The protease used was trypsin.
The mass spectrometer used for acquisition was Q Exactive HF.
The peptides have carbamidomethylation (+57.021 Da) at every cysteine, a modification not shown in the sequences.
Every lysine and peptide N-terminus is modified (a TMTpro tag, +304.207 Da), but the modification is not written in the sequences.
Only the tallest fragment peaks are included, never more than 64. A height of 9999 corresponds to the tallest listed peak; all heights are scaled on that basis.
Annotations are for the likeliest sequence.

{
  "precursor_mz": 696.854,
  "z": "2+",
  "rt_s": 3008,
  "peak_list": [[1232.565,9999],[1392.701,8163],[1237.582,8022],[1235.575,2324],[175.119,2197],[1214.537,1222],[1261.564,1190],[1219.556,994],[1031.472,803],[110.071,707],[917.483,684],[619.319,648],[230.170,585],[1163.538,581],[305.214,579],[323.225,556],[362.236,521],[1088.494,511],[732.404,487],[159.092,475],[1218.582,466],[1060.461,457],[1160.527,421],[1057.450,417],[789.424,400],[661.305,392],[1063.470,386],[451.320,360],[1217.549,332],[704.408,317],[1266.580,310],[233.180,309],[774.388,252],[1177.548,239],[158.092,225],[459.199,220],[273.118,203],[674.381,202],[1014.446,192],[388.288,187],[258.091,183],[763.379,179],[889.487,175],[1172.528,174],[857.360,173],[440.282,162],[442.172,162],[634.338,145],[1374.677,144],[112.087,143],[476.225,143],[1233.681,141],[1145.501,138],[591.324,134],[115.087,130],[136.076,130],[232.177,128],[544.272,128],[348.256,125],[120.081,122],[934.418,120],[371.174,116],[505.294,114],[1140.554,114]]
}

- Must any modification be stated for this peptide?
  No modification to report.

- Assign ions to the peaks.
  [(175.119, "y1"), (476.225, "y3"), (661.305, "y5"), (774.388, "y6"), (934.418, "y7"), (1031.472, "y8"), (362.236, "b1"), (619.319, "b3"), (732.404, "b4"), (789.424, "b5"), (917.483, "b6"), (1218.582, "b8"), (158.092, "y1-NH3"), (273.118, "y2-NH3"), (459.199, "y3-NH3"), (1014.446, "y8-NH3"), (591.324, "a3"), (704.408, "a4"), (889.487, "a6"), (1392.701, "prec"), (112.087, "immonium R-NH3"), (159.092, "immonium W"), (305.214, "intact tag")]

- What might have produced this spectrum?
  1) GPCIGQWDR - 0.99